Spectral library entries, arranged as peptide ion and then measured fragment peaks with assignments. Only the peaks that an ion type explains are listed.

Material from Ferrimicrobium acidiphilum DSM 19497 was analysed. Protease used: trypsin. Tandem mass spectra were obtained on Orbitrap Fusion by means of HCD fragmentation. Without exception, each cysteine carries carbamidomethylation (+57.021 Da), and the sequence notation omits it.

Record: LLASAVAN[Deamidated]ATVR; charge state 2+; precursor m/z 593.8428
159.0754	3	int AS
175.1178	2	y1
199.1800	38	a2
227.1748	34	b2
298.2113	8	b3
343.1964	4	int LASA
367.2357	5	b4-H2O
385.2452	4	b4
446.2707	7	y4
456.2849	5	b5
528.2929	3	y11-H2O++
555.3511	4	b6
561.2988	12	y5
584.8348	6	precursor-H2O++
585.3291	3	precursor-NH3++
632.3369	42	y6
731.4055	46	y7
802.4418	27	y8
889.4742	49	y9
942.5016	5	y10-H2O
960.5107	100	y10
1073.6049	4	y11
Estimated confidence: almost certain

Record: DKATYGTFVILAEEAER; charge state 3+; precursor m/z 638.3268
175.1175	4	y1
185.1284	6	int LA
304.1615	6	y2
375.2005	12	y3
409.2040	6	y7++
433.7090	6	b8-H2O++
492.2477	7	b9++
504.2418	19	y4
633.2868	43	y5
704.3226	100	y6
719.3355	9	b7-H2O
737.3514	6	b7
817.4067	67	y7
866.4126	9	b8-H2O
884.4194	34	b8
930.4924	39	y8
965.4839	9	b9-H2O
983.4848	49	b9
1029.5585	7	y9
1078.5494	5	b10-H2O
1096.5693	41	b10
Estimated confidence: almost certain